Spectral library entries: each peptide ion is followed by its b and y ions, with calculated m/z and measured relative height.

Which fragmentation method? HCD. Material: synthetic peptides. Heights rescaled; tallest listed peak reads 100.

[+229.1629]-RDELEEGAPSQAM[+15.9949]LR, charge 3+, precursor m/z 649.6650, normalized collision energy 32
(175.119) 12 (y1)
(251.153) 19 (b2(2+))
(288.203) 5 (y2)
(315.674) 21 (b3(2+))
(372.216) 7 (b4(2+))
(409.713) 55 (y7(2+))
(436.737) 33 (b5(2+))
(445.232) 2 (y8(2+))
(501.259) 40 (b6(2+))
(506.276) 7 (y4)
(529.769) 62 (b7(2+))
(565.288) 100 (b8(2+))
(613.814) 7 (b9(2+))
(630.341) 2 (b3)
(634.334) 10 (y5)
(721.366) 29 (y6)
(756.878) 12 (b12(2+))
(818.419) 48 (y7)
(830.396) 7 (b13(2+))
(872.468) 5 (b5)
(889.456) 2 (y8)
(946.477) 10 (y9)
(1001.510) 5 (b6)
(1058.532) 10 (b7)
(1075.520) 5 (y10)
(1129.569) 21 (b8)

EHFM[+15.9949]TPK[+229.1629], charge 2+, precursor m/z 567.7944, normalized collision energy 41
(267.109) 61 (b2)
(376.276) 26 (y1)
(414.177) 22 (b3)
(473.328) 100 (y2)
(503.273) 3 (y6(2+))
(574.376) 18 (y3)
(721.412) 5 (y4)
(868.480) 4 (y5)

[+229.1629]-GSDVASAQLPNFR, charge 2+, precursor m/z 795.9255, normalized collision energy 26
(175.119) 18 (y1)
(287.192) 8 (b1)
(322.187) 5 (y2)
(374.224) 7 (b2)
(436.230) 1 (y3)
(489.251) 100 (b3)
(533.283) 28 (y4)
(588.319) 19 (b4)
(646.367) 8 (y5)
(659.356) 17 (b5)
(746.388) 12 (b6)
(774.426) 12 (y6)
(817.425) 10 (b7)
(845.463) 8 (y7)
(932.495) 16 (y8)
(945.484) 33 (b8)
(1003.532) 19 (y9)
(1058.568) 49 (b9)
(1102.600) 59 (y10)
(1217.627) 6 (y11)
(1269.664) 4 (b11)

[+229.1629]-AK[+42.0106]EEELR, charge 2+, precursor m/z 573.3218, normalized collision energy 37
(175.119) 57 (y1)
(288.203) 100 (y2)
(301.207) 9 (b1)
(417.246) 17 (y3)
(471.313) 13 (b2)
(546.288) 11 (y4)
(600.355) 28 (b3)
(675.331) 6 (y5)
(729.398) 40 (b4)
(845.436) 13 (y6)
(858.441) 96 (b5)
(971.525) 26 (b6)

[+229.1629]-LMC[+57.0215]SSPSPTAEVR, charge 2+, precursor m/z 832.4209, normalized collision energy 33
(175.119) 70 (y1)
(274.187) 100 (y2)
(343.254) 93 (b1)
(474.295) 40 (b2)
(634.325) 24 (b3)
(672.367) 14 (y6)
(721.357) 22 (b4)
(759.400) 5 (y7)
(808.389) 51 (b5)
(856.452) 37 (y8)
(943.484) 21 (y9)
(992.474) 30 (b7)
(1030.516) 23 (y10)
(1190.575) 30 (b9)
(1321.588) 25 (y12)
(1390.654) 18 (b11)
(1489.723) 5 (b12)

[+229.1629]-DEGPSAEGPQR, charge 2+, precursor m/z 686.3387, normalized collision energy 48
(175.119) 66 (y1)
(303.178) 3 (y2)
(345.197) 79 (b1)
(400.230) 12 (y3)
(457.252) 100 (y4)
(474.240) 47 (b2)
(531.261) 36 (b3)
(586.294) 6 (y5)
(628.314) 5 (b4)
(657.331) 6 (y6)
(715.346) 34 (b5)
(744.363) 4 (y7)
(786.383) 19 (b6)
(841.416) 8 (y8)
(898.438) 25 (y9)
(915.426) 15 (b7)
(972.447) 12 (b8)
(1027.480) 19 (y10)

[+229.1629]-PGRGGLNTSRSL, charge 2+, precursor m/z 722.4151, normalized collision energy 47
(132.102) 62 (y1)
(219.134) 90 (y2)
(375.235) 28 (y3)
(384.244) 74 (b2)
(441.261) 46 (b7(2+))
(462.267) 74 (y4)
(535.301) 41 (b9(2+))
(540.346) 33 (b3)
(563.315) 38 (y5)
(613.352) 56 (b10(2+))
(656.868) 44 (b11(2+))
(677.358) 31 (y6)
(767.473) 36 (b6)
(790.442) 28 (y7)
(847.463) 36 (y8)
(881.515) 38 (b7)
(904.485) 100 (y9)
(1069.595) 95 (b9)
(1225.696) 33 (b10)